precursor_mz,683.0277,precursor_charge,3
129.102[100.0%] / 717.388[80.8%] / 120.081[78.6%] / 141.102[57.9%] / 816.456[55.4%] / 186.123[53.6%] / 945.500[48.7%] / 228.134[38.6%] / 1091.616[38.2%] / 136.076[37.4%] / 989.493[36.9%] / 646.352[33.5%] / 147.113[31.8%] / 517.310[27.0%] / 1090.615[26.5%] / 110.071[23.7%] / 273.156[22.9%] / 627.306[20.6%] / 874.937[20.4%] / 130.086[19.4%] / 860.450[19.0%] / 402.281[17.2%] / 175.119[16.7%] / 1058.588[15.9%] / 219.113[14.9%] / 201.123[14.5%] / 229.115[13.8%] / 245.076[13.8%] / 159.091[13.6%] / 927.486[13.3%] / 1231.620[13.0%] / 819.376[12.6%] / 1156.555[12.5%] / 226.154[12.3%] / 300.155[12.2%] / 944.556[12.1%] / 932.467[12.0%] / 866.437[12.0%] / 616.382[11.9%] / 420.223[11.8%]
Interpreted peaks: 147.113 is y1+ +K; 402.281 is y3+ +RV; 646.352 is y5+ +ED; 717.388 is y6+ +A; 816.456 is y7+ +V; 945.500 is y8+ +E; 1058.588 is y9+ +L; 874.937 is y15++; 186.123 is b1+ +(+57.02)-K; 517.310 is b4+ +LAF; 616.382 is b5+ +V; 860.450 is b7+ +ED; 989.493 is b8+ +E; 1231.620 is b10+ +LE; 129.102 is y1-H2O+; 130.086 is y1-NH3+; 927.486 is y8-H2O+; 141.102 is b2-H2O++; 219.113 is AF internal; 245.076 is ED internal; 300.155 is EVA internal; 120.081 is immonium F
Putative peptide: (+57.02)-KLAFVEDELEVAEDRVK
Match confidence: 70%
Other candidates: K(+57.02)LAFVEDELEVAEDRVK (20%)
Source protein: Tropomyosin (GEV33_007527, A0A482D3R9)
Observed mass: 2046.061 Da

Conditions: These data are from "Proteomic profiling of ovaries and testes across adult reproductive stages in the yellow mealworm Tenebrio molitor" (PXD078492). Species sampled: Tenebrio molitor. The sample: material: ovary; time: 1 days post-eclosion. enzyme=trypsin. Fragmentation by HCD; spectra measured on Q Exactive HF.